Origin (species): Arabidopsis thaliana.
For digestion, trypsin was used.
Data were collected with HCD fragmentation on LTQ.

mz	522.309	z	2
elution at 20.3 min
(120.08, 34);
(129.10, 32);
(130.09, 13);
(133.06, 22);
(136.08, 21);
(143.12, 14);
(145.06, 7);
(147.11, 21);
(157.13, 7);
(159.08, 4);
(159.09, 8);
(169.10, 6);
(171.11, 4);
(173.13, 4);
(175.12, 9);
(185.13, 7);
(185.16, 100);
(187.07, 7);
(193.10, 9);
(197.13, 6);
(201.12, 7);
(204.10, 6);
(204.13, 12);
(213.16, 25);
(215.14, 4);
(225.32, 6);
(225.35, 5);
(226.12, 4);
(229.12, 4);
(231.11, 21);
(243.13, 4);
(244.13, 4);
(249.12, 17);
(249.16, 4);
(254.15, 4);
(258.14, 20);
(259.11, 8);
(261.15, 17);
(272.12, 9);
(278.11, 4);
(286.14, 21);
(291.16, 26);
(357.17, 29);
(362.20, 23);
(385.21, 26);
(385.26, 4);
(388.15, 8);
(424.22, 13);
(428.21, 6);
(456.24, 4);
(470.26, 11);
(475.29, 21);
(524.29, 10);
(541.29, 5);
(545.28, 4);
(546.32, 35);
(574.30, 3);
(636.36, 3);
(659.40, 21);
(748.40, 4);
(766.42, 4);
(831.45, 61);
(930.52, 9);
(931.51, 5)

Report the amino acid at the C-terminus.
Lysine, i.e. K.

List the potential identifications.
LVD[Carbamidomethyl]LALASGK
Match confidence: highly likely

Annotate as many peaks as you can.
147.11 y1+, 204.13 y2+, 291.16 y3+, 362.20 y4+, 475.29 y5+, 546.32 y6+, 659.40 y7+, 831.45 y8+, 930.52 y9+, 213.16 b2+, 385.21 b3+, 129.10 y1-H2O+, 130.09 y1-NH3+, 185.16 a2+, 145.06 internal-SG, 157.13 internal-LA-CO, 159.08 internal-AS, 185.13 internal-LA, 244.13 internal-VD[Carbamidomethyl]-CO, 258.14 internal-D[Carbamidomethyl]L-CO, 272.12 internal-VD[Carbamidomethyl], 286.14 internal-D[Carbamidomethyl]L, 357.17 internal-D[Carbamidomethyl]LA, 456.24 internal-VD[Carbamidomethyl]LA, 470.26 internal-D[Carbamidomethyl]LAL